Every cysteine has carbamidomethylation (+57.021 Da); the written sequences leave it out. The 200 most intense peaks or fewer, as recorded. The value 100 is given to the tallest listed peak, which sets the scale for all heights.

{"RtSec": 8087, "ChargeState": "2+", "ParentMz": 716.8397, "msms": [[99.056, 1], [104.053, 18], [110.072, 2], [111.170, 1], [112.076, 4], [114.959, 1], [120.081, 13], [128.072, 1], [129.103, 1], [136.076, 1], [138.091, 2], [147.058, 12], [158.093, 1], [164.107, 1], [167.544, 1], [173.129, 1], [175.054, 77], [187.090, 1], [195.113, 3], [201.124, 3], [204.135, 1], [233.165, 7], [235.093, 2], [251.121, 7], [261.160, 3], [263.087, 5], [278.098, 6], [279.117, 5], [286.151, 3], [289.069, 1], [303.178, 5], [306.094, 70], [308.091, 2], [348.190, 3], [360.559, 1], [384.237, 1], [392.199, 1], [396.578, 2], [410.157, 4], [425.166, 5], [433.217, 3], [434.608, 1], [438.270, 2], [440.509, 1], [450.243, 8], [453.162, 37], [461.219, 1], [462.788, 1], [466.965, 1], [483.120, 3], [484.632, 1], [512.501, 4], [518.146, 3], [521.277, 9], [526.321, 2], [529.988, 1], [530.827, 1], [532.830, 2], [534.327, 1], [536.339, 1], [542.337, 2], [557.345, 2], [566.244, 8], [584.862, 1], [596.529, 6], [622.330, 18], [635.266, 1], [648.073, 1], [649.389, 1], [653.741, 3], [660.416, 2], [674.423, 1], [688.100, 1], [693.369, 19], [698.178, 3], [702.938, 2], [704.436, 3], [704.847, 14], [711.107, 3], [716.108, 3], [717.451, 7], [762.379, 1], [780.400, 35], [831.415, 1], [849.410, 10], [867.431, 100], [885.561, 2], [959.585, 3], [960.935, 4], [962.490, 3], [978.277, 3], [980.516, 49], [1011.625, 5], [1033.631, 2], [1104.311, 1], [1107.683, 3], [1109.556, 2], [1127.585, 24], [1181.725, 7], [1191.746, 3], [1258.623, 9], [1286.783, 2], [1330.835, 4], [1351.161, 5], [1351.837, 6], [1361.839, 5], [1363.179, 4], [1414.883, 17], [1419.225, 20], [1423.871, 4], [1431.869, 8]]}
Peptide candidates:
  (carb)-MMFLSSATAFQR - fairly confident
Theoretical neutral mass: 1431.6639 Da | Share of listed intensity explained: 68% | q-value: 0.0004 | From protein: Microsomal glutathione S-transferase 1 (Mgst1, P08011) | Location: 27-38 | Species: Rattus norvegicus | Neutral mass: 1431.665 Da | Order not shown by the fragments: T8-A9, Q11-R12
Matched peaks:
imm. M	104.053
imm. F	120.081
a(1)	147.058
y(1)-NH3	158.093
LS-CO internal	173.129
b(1)	175.054
LS internal	201.124
FL-CO internal	233.165
MF-CO internal	251.121
FL internal	261.160
a(2)	278.098
MF internal	279.117
y(2)-NH3	286.151
y(2)	303.178
b(2)	306.094
FLS internal	348.190
MFL internal	392.199
a(3)	425.166
y(3)-NH3	433.217
y(3)	450.243
b(3)	453.162
b(4)	566.244
y(5)	622.330
b(5)-H2O	635.266
y(6)	693.369
y(7)	780.400
y(8)	867.431
y(9)	980.516
y(10)	1127.585
y(11)	1258.623

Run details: The sample was sourced from Rattus norvegicus. NGF-differentiated PC12 cells were lysed in 8 M urea, reduced, alkylated and digested with trypsin/Lys-C; phosphopeptides were enriched with TiO2. Nano-LC on a PepMap C18 column, 180 min gradient, Q Exactive, label-free quantification. The digesting enzyme was trypsin. Spectra were acquired on Q Exactive.